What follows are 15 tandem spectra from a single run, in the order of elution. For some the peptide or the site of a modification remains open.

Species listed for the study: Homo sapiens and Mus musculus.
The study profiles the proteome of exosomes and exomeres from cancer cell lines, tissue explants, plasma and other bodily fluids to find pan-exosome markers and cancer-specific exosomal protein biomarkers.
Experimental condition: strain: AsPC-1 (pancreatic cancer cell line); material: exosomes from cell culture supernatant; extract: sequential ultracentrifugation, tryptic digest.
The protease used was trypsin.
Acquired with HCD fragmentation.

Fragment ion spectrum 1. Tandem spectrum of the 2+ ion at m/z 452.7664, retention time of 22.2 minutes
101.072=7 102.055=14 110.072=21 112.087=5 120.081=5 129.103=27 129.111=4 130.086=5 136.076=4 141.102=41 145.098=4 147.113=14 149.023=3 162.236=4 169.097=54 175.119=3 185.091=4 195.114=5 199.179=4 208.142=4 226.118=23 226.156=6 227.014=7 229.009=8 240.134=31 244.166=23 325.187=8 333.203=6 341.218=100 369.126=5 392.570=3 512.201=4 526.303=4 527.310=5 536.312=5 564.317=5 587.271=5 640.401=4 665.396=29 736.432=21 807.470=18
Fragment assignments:
101.072  Q immonium
129.103  y1-H2O
130.086  y1-NH3
141.102  a2
147.113  y1
169.097  b2
195.114  int. PP
226.118  int. PQ
226.156  y2-H2O
240.134  b3
244.166  y2
325.187  int. PQV
333.203  y6²⁺
341.218  y3
564.317  b6
665.396  y6
736.432  y7
807.470  y8
Candidate: PAAPQVPPK
Assignment confidence: 0.99
Runners-up: none close
Error: +0.5 ppm
Intensity explained: 76%
Bond coverage: 6 of 8
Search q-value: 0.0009
Precursor neutral mass: 903.518 Da
Residues the ladder does not order: P4-V6

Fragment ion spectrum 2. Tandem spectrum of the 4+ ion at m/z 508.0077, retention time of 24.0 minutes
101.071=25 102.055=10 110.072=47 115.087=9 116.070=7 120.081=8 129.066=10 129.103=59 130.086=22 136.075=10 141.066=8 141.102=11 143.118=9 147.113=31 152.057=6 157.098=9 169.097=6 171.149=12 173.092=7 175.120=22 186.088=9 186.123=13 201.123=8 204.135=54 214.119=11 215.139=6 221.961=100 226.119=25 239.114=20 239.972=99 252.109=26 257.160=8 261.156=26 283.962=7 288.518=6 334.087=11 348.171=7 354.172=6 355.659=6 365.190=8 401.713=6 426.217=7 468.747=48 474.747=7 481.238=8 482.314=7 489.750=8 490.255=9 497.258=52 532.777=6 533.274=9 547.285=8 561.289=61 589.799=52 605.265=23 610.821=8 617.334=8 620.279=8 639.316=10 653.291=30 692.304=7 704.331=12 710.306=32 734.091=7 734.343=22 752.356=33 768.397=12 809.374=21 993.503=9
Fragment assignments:
101.071  Q immonium
102.055  E immonium
110.072  H immonium
129.103  y1-H2O
130.086  y1-NH3
147.113  y1
157.098  a2
186.088  int. GGA
186.123  y2-H2O
204.135  y2
214.119  int. VGG
226.119  int. GAP
426.217  b8²⁺
497.258  y8²⁺
532.777  y9²⁺
561.289  y10²⁺
589.799  y11²⁺
653.291  b6
734.343  b7-H2O
752.356  b7
768.397  y6
993.503  y8
Candidate: SPHTTEVVGGAPQH[Carbamidomethyl]EQIGK
Assignment confidence: 0.55
Runners-up: SPHTTEVVGGAPQHE[Carbamidomethyl]QIGK [0.20]; something unlisted [0.25]
Precursor neutral mass: 2028.002 Da

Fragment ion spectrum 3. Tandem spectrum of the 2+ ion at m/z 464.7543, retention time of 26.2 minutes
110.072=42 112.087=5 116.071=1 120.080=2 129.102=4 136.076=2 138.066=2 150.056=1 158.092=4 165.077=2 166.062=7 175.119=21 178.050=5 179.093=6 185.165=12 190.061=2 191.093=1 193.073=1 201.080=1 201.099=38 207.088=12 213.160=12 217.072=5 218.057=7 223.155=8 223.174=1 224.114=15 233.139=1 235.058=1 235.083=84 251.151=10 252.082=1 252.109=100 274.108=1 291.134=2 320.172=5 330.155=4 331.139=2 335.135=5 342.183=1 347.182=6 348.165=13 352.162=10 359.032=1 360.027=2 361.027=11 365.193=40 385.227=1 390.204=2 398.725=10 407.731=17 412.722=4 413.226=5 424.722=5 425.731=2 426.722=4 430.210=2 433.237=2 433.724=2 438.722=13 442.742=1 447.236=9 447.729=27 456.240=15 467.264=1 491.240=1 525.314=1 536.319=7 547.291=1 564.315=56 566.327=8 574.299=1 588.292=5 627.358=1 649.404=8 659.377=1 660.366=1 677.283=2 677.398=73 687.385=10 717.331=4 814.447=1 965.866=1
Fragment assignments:
110.072  H immonium
112.087  R-NH3 immonium
120.080  F immonium
158.092  y1-NH3
175.119  y1
223.155  int. HL-CO
224.114  a2
235.083  b2-NH3
251.151  int. HL
252.109  b2
347.182  b3-H2O
348.165  b3-NH3
365.193  b3
390.204  int. LEF
398.725  y6-H2O²⁺
407.731  y6²⁺
456.240  parent-NH3²⁺
547.291  y4-NH3
564.315  y4
660.366  y5-NH3
677.398  y5
Candidate: NHLEFLR
Assignment confidence: 0.90
Runners-up: none close
Error: +1.5 ppm
Intensity explained: 64%
Bond coverage: 4 of 6
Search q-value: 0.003
Precursor neutral mass: 927.494 Da
Residues the ladder does not order: E4-L6

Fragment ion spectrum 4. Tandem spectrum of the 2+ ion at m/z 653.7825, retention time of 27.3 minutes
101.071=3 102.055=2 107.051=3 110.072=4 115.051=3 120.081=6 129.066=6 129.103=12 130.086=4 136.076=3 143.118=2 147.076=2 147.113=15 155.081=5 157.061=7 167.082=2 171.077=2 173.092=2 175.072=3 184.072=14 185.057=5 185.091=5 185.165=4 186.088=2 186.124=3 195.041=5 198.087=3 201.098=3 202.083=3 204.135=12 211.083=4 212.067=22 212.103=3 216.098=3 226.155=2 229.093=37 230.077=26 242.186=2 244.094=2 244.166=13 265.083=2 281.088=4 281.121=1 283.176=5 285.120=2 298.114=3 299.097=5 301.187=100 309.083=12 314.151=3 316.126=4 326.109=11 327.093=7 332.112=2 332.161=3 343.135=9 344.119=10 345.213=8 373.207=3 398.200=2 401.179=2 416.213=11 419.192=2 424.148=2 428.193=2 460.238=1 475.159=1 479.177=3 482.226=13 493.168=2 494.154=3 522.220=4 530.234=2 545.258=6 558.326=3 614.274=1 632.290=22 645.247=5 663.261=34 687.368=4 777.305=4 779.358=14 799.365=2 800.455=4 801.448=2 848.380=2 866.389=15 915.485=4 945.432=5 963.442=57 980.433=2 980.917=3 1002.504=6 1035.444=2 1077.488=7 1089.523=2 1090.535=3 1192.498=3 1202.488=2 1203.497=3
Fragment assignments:
102.055  E immonium
120.081  F immonium
129.103  y1-H2O
130.086  y1-NH3
147.113  y1
155.081  int. PG
167.082  int. PS-H2O
185.091  int. PS
186.124  y2-H2O
202.083  a2
204.135  y2
212.067  b2-H2O
212.103  int. NP
230.077  b2
283.176  y3-H2O
301.187  y3
314.151  int. PSF-H2O
316.126  a3
326.109  b3-H2O
327.093  b3-NH3
332.161  int. PSF
344.119  b3
398.200  y4-H2O
416.213  y4
419.192  int. PSFS
424.148  b4-NH3
479.177  int. FSED
482.226  y9²⁺
545.258  y5
614.274  y6-H2O
632.290  y6
663.261  int. PSFSED
779.358  y7
848.380  y8-H2O
866.389  y8
945.432  y9-H2O
963.442  y9
1077.488  y10
Candidate: NN[Deamidated]NPSFSEDPGK
Assignment confidence: 0.65
Runners-up: NNN[Deamidated]PSFSEDPGK [0.20]; N[Deamidated]NNPSFSEDPGK [0.10]
Precursor neutral mass: 1305.550 Da

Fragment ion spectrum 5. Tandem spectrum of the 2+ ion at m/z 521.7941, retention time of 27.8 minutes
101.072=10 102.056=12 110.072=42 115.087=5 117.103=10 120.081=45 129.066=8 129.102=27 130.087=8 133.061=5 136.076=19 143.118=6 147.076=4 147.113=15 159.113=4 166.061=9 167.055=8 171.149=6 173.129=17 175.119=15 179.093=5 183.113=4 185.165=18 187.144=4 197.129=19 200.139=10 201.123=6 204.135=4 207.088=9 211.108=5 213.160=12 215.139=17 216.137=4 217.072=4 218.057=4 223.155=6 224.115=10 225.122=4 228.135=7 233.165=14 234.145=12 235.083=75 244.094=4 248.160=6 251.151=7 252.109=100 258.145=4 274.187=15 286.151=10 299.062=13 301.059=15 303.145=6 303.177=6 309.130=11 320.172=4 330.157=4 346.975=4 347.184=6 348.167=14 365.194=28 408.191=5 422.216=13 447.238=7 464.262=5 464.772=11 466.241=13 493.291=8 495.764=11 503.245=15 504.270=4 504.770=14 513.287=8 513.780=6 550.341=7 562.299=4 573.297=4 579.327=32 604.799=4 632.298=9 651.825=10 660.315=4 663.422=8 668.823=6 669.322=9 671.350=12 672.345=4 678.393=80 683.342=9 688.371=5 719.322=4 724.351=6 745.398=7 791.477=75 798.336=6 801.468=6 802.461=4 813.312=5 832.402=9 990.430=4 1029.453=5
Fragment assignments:
101.072  Q immonium
110.072  H immonium
129.066  y1-H2O
136.076  Y immonium
147.076  y1
185.165  int. LV-CO
213.160  int. LV
223.155  int. HL-CO
224.115  a2
235.083  b2-NH3
251.151  int. HL
252.109  b2
286.151  y2-NH3
303.177  y2
320.172  int. YR
347.184  b3-H2O
348.167  b3-NH3
365.194  b3
447.238  b4-NH3
464.262  b4
464.772  y7²⁺
466.241  y3
562.299  y4-NH3
579.327  y4
678.393  y5
791.477  y6
Candidate: NHLVLYRQ
Assignment confidence: 0.99
Runners-up: none close
Error: +1.6 ppm
Intensity explained: 49%
Bond coverage: 7 of 7
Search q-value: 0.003
Precursor neutral mass: 1041.574 Da
Residues the ladder does not order: none

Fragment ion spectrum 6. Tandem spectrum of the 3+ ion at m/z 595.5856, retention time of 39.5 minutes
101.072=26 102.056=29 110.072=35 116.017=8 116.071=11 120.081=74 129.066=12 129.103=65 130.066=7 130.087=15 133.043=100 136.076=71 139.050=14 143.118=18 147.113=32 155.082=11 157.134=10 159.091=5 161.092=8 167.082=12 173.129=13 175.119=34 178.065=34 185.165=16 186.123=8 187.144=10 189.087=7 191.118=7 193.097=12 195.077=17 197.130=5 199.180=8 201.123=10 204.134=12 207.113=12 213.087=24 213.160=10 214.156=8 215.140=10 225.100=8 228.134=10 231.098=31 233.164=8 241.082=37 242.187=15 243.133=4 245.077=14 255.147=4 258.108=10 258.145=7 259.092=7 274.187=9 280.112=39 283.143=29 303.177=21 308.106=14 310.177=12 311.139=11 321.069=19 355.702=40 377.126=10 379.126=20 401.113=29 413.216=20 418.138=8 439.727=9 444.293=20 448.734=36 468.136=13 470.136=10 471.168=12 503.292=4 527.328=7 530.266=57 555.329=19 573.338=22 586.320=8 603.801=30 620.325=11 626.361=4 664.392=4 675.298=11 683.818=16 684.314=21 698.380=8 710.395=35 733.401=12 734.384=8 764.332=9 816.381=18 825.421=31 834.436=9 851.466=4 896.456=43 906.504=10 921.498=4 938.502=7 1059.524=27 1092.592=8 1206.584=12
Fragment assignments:
102.056  a1
110.072  H immonium
120.081  F immonium
133.043  C(cam) immonium
136.076  Y immonium
175.119  y1
185.165  int. LV-CO
213.160  int. LV
231.098  a2
241.082  b2-H2O
259.092  b2
274.187  y2
280.112  int. C[Carbamidomethyl]F-CO
283.143  int. FY-CO
308.106  int. C[Carbamidomethyl]F
311.139  int. FY
321.069  int. C[Carbamidomethyl]C[Carbamidomethyl]
355.702  y6²⁺
401.113  b3-H2O
413.216  y7²⁺
439.727  y8-H2O²⁺
444.293  y4
448.734  y8²⁺
468.136  int. C[Carbamidomethyl]C[Carbamidomethyl]F
471.168  int. C[Carbamidomethyl]FY
530.266  y9²⁺
555.329  y5-H2O
573.338  y5
603.801  y10²⁺
675.298  y11-NH3²⁺
683.818  y11²⁺
684.314  y11²⁺ isotope
710.395  y6
825.421  y7
896.456  y8
1059.524  y9
1206.584  y10
Candidate: EEC[Carbamidomethyl]C[Carbamidomethyl]FYADHT[Formyl]GLVR
Assignment confidence: 0.45
Runners-up: EEC[Carbamidomethyl]C[Carbamidomethyl]FYADHT[Formyl]GIVR [0.45]
Precursor neutral mass: 1783.735 Da

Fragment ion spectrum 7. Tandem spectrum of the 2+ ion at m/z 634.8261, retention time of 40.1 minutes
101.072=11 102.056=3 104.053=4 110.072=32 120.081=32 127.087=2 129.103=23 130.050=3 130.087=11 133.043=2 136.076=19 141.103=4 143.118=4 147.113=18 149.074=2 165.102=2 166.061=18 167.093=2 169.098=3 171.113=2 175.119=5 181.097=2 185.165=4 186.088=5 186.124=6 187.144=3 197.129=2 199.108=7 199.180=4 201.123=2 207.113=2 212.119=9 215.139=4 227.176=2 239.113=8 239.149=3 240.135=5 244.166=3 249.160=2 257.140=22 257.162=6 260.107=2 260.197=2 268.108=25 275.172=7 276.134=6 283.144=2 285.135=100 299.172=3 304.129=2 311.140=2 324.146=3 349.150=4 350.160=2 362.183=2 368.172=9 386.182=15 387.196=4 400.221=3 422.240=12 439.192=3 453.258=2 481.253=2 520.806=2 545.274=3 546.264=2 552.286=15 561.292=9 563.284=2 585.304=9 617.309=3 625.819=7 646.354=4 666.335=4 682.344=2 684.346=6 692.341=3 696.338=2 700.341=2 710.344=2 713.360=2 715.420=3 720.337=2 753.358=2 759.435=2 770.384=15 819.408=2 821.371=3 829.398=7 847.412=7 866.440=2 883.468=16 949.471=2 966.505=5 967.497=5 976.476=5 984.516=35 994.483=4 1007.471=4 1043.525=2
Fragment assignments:
101.072  Q immonium
110.072  H immonium
120.081  F immonium
129.103  y1-H2O
130.087  y1-NH3
136.076  Y immonium
143.118  int. LG-CO
147.113  y1
171.113  int. LG
186.088  int. GQ
187.144  int. TL-CO
197.129  int. TL-H2O
215.139  int. TL
239.113  int. HT
257.140  a2
257.162  y2-H2O
275.172  y2
276.134  int. FQ
283.144  int. YF-CO
285.135  b2
299.172  int. LGQ
311.140  int. YF
349.150  int. GQY
368.172  b3-H2O
386.182  b3
400.221  int. TLGQ
422.240  y3
481.253  b4-H2O
552.286  y9-H2O²⁺
561.292  y9²⁺
585.304  y4
625.819  parent-H2O²⁺
666.335  b6-H2O
684.346  b6
696.338  y5-NH3
713.360  y5
753.358  y6-NH3
770.384  y6
829.398  b7-H2O
847.412  b7
866.440  y7-NH3
883.468  y7
966.505  y8-H2O
967.497  y8-NH3
976.476  b8-H2O
984.516  y8
994.483  b8
Candidate: FHTLGQYFQK
Assignment confidence: 0.99
Runners-up: none close
Error: +2.1 ppm
Intensity explained: 73%
Bond coverage: 9 of 9
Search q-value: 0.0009
Precursor neutral mass: 1267.638 Da
Residues the ladder does not order: none

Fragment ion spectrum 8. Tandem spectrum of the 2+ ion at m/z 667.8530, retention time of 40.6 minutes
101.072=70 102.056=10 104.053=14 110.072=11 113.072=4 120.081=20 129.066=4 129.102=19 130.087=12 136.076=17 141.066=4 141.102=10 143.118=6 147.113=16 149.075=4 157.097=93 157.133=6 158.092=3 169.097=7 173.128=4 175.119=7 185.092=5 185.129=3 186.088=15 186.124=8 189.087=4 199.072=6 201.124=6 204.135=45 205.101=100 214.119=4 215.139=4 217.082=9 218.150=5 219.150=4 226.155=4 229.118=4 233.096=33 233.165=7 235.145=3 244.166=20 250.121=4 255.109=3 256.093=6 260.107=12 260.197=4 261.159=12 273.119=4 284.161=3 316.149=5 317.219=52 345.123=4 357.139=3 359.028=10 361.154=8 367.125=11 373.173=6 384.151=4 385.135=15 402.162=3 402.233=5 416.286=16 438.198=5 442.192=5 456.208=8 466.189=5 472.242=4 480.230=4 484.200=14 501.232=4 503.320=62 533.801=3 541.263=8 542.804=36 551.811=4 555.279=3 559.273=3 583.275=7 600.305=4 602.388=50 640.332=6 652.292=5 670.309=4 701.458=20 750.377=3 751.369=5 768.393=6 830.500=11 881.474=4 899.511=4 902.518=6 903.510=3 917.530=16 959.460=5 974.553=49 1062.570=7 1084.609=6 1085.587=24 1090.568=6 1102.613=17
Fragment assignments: none made
Candidate: unidentified
Precursor neutral mass: 1333.691 Da

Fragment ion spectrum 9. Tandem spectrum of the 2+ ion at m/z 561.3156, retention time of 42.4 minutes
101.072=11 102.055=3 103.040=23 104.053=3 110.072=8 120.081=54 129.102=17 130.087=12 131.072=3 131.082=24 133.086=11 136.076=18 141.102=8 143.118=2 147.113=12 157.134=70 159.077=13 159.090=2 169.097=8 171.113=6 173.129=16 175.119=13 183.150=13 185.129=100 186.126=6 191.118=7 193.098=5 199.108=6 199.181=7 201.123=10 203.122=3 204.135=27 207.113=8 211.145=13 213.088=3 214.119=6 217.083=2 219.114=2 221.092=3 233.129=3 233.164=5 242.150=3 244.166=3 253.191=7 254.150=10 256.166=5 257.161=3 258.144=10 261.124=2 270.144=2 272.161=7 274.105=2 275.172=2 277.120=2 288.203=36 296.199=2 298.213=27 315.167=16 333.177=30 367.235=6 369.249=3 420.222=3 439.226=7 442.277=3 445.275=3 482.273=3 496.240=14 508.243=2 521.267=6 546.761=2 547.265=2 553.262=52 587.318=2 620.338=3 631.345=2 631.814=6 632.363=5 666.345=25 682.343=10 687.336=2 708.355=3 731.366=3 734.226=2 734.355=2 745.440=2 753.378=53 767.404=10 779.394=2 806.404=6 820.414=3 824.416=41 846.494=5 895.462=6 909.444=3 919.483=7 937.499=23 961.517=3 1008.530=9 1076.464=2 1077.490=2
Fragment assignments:
129.102  y1-H2O
130.087  y1-NH3
131.082  int. AS-CO
136.076  Y immonium
143.118  int. LG-CO
147.113  y1
157.134  a2
159.077  int. AS
171.113  int. LG
173.129  int. SL-CO
185.129  b2
193.098  int. GY-CO
201.123  int. SL
221.092  int. GY
254.150  int. LAS-H2O
256.166  int. ALA
258.144  int. SLG
272.161  int. LAS
298.213  b3
315.167  y2-H2O
333.177  y2
369.249  b4
496.240  y3
553.262  y4
666.345  y5
753.378  y6
806.404  y7-H2O
824.416  y7
919.483  y8-H2O
937.499  y8
1008.530  y9
Candidate: LALASLGYE[Carbamidomethyl]K
Assignment confidence: 0.75
Runners-up: something unlisted [0.25]
Precursor neutral mass: 1120.617 Da

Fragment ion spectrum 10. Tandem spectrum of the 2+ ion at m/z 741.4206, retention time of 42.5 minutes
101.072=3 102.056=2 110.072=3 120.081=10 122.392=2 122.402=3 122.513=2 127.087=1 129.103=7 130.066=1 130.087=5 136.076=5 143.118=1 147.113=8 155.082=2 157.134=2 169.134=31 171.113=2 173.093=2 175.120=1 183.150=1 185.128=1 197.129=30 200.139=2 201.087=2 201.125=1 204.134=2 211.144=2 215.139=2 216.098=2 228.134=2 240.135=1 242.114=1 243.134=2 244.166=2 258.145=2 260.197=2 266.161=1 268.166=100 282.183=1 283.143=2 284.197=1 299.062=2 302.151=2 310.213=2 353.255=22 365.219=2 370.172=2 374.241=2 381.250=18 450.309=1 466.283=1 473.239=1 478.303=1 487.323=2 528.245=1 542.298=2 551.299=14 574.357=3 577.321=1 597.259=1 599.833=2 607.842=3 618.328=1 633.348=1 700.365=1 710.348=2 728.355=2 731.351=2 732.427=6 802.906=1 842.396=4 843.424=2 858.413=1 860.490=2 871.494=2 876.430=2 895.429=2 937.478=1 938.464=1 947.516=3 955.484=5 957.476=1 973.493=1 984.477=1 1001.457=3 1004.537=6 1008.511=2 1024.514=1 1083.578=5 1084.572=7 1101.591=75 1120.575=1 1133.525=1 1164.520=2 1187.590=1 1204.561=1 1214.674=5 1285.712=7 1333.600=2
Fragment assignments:
101.072  Q immonium
127.087  int. PG-CO
129.103  y1-H2O
130.087  y1-NH3
143.118  int. VA-CO
147.113  y1
155.082  int. PG
157.134  int. AL-CO
169.134  a2
171.113  int. VA
183.150  int. LP-CO
185.128  int. AL
197.129  b2
200.139  int. LN-CO
201.125  int. SL
211.144  int. LP
216.098  int. SQ
228.134  int. LN
242.114  int. PGS
260.197  y2
268.166  b3
282.183  int. ALP
284.197  int. VAL
353.255  a4
370.172  int. PGSQ
374.241  y3
381.250  b4
450.309  a5
478.303  b5
487.323  y4
528.245  int. PGSQGT
542.298  y11-H2O²⁺
551.299  y11²⁺
574.357  y5
607.842  y12²⁺
732.427  y7
860.490  y8
947.516  y9
1004.537  y10
1083.578  y11-H2O
1084.572  y11-NH3
1101.591  y11
1214.674  y12
1285.712  y13
Candidate: PVALPGSQGTSLNLK
Assignment confidence: 0.99
Runners-up: none close
Error: +1.1 ppm
Intensity explained: 78%
Bond coverage: 12 of 14
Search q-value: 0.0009
Precursor neutral mass: 1480.827 Da
Residues the ladder does not order: P1-V2, G9-T10

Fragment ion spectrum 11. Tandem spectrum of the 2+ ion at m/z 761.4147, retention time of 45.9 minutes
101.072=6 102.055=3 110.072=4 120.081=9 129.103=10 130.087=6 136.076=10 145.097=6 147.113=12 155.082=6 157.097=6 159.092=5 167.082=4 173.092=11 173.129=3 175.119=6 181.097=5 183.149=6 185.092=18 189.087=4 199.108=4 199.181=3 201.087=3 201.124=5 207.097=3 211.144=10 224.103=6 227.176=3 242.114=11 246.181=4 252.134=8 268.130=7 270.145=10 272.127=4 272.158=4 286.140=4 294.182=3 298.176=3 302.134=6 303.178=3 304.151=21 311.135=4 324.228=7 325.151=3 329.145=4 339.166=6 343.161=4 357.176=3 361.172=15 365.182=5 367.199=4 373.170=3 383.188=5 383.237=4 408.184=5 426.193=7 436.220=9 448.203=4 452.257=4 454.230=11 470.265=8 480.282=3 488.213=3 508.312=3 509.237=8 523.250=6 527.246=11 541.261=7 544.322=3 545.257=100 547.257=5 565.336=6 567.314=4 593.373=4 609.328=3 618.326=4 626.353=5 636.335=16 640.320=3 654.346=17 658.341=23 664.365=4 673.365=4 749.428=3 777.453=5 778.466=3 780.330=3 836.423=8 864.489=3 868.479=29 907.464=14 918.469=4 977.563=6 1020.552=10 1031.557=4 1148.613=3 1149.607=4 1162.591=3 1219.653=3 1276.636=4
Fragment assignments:
102.055  y1-H2O
173.129  a2
189.087  y2-H2O
201.124  b2
207.097  y2
224.103  int. PSG-H2O
242.114  int. PSG
252.134  int. PTA-H2O
270.145  int. PTA
272.127  int. SPS
286.140  y3-H2O
298.176  b3
304.151  y3
324.228  int. PIL
329.145  int. SGPS
339.166  int. PSGP
343.161  y4-H2O
357.176  int. SPTA
361.172  y4
367.199  b4-H2O
448.203  y5
454.230  int. PSPTA
480.282  int. PTAPI
508.312  int. PILPS
527.246  y6-H2O
545.257  y6
565.336  int. PILPSG
626.353  a7
636.335  b7-H2O
654.346  b7
658.341  y7
864.489  b9
868.479  y9
977.563  b10
Candidate: LSPSPTAPILPSGPST
Assignment confidence: 0.99
Runners-up: none close
Error: +4.1 ppm
Intensity explained: 50%
Bond coverage: 9 of 15
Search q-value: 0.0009
Precursor neutral mass: 1520.815 Da
Residues the ladder does not order: L1-S2, S4-A7, P8-I9, S15-T16

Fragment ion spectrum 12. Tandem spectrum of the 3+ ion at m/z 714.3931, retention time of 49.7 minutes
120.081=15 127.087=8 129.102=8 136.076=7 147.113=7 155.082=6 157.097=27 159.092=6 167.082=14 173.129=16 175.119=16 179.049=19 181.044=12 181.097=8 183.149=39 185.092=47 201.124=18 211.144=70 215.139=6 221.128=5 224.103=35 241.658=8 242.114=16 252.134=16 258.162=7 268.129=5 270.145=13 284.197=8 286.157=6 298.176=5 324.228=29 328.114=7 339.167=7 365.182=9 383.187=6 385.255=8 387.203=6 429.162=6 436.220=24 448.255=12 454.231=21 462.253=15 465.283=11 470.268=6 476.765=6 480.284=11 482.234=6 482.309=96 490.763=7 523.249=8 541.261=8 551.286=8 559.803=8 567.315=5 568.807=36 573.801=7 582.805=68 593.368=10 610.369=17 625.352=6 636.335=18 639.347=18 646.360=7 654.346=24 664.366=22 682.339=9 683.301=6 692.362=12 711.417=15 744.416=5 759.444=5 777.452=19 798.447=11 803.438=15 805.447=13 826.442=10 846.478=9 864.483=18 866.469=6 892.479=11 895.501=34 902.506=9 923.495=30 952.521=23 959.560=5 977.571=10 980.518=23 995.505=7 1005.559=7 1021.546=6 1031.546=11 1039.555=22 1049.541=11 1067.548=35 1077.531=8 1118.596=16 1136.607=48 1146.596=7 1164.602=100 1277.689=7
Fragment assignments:
173.129  a2
175.119  y1
201.124  b2
224.103  int. GPS-H2O
241.658  y4²⁺
242.114  int. GPS
252.134  int. PTA-H2O
270.145  int. PTA
298.176  b3
324.228  int. PIL
385.255  y3
448.255  y8²⁺
454.231  int. PSPTA
465.283  y4-NH3
476.765  y9²⁺
480.284  int. PTAPI
482.309  y4
551.286  int. PSPTAP
573.801  y11-H2O²⁺
582.805  y11²⁺
593.368  int. PTAPIL
610.369  y5
636.335  b7-H2O
639.347  y12²⁺
654.346  b7
711.417  y6
744.416  y14²⁺
798.447  y7
846.478  b9-H2O
864.483  b9
895.501  y8
952.521  y9
959.560  b10-H2O
977.571  b10
1049.541  y10-H2O
1067.548  y10
1146.596  y11-H2O
1164.602  y11
1277.689  y12
Candidate: LSPSPTAPILPS[Formyl]GPSTQPPLR
Assignment confidence: 0.50
Runners-up: LSPSPTAPILPSGPS[Formyl]TQPPLR [0.40]; something unlisted [0.10]
Precursor neutral mass: 2140.157 Da

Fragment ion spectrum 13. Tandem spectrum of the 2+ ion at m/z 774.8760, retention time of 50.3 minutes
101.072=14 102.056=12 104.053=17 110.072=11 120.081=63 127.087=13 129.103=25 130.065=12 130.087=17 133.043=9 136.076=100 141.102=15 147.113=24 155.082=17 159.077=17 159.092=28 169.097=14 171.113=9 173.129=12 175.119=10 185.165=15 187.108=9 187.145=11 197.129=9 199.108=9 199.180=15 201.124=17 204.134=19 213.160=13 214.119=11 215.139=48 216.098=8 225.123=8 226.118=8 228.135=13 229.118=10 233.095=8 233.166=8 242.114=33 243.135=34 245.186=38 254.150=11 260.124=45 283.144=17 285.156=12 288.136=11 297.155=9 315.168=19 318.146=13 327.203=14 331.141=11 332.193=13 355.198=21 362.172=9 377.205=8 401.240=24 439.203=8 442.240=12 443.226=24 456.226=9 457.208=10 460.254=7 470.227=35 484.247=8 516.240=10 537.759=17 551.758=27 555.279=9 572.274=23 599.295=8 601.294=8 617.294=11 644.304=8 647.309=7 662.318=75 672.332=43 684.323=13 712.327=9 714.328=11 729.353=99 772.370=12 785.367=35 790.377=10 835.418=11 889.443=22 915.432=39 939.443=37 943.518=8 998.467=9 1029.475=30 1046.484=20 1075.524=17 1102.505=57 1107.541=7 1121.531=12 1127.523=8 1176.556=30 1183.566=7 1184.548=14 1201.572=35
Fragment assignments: none made
Candidate: unidentified
Precursor neutral mass: 1547.737 Da

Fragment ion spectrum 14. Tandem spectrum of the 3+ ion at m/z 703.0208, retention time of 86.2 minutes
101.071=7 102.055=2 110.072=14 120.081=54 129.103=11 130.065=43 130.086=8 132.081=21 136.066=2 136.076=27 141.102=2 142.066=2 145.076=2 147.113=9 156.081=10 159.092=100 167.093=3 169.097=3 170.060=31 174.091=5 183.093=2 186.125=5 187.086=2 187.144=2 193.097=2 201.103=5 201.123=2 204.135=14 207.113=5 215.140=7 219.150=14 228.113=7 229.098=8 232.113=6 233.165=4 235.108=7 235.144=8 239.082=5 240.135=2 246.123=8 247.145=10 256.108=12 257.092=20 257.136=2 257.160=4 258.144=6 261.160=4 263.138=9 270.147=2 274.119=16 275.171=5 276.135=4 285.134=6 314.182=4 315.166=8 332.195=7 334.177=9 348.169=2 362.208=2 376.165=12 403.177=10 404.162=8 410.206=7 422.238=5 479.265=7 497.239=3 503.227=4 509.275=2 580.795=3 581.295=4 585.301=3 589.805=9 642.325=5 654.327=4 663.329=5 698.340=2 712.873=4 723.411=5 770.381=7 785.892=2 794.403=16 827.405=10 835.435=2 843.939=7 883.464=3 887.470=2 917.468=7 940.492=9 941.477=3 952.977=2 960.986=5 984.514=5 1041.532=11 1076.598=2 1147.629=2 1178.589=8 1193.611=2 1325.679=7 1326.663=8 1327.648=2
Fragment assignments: none made
Candidate: unknown
Precursor neutral mass: 2106.041 Da

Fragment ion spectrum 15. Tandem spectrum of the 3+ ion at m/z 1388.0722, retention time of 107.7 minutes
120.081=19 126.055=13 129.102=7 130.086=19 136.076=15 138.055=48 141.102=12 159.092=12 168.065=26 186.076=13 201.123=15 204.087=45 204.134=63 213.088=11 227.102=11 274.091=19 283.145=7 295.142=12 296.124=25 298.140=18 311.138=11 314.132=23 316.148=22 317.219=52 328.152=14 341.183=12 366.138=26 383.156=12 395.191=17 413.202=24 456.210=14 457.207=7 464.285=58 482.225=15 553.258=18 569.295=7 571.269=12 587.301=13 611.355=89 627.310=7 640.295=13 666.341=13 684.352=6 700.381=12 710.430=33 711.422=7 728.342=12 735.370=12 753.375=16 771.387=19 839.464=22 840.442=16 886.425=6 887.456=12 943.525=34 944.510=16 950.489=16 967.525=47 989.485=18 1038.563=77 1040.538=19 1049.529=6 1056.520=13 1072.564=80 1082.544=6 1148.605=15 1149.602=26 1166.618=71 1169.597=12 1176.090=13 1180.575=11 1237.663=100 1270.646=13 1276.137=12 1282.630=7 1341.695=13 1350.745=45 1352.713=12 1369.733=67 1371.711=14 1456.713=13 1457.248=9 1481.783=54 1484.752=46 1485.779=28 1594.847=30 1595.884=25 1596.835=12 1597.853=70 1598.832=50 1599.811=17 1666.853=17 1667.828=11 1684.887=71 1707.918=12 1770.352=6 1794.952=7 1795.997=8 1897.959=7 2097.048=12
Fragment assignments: none made
Candidate: unidentified
Precursor neutral mass: 4161.195 Da